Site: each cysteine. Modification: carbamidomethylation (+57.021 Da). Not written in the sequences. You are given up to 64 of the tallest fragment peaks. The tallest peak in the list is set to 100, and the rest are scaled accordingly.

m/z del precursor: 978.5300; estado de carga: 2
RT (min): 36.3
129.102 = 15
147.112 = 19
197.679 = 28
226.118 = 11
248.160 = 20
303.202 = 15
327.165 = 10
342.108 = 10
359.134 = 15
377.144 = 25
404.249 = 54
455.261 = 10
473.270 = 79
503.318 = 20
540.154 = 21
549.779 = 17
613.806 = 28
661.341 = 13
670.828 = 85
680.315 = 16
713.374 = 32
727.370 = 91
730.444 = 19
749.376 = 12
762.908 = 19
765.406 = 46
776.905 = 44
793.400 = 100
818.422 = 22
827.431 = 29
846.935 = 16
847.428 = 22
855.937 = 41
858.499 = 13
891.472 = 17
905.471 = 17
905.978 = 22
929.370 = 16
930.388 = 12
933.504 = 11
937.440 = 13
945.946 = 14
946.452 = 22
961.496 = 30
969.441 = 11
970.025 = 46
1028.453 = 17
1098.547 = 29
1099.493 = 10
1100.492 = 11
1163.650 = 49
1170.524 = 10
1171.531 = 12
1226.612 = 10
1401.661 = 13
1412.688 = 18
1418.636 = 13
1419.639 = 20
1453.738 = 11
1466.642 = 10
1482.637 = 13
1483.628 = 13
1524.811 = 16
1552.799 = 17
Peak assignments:
y1-H2O	129.102
y1	147.112
y3	303.202
y4	404.249
internal QNLV	455.261
y5	503.318
b9^2	549.779
b10^2	613.806
internal PAHQNL	661.341
b11^2	670.828
b5	680.315
b12^2	727.370
y7	730.444
a6	765.406
b13^2	776.905
b6	793.400
b14-H2O^2	818.422
b14^2	827.431
b15-H2O^2	846.935
b15-NH3^2	847.428
b15^2	855.937
y8	858.499
y16-H2O^2	891.472
b16^2	905.471
b16^2 iso1	905.978
b8	961.496
b9	1098.547
y11	1163.650
b10	1226.612
b12	1453.738
a13	1524.811
b13	1552.799
Candidate: RCVYTIPAHQNLVTGVK
Match confidence: 99%
Elemental formula: C86H142N26O24S; Calculated monoisotopic mass: 1955.0411 Da; Precursor mass error: +2.2 ppm; Bonds covered: 11 of 16; Source protein: U4/U6 small nuclear ribonucleoprotein Prp4 (PRPF4, O43172)

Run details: Taxonomy: Homo sapiens. Sample details: strain: HEK293; material: cells; extract: total proteome; method: SILAC labelling; fraction: 03. Proteins were proteolysed with trypsin. Fragmentation by HCD.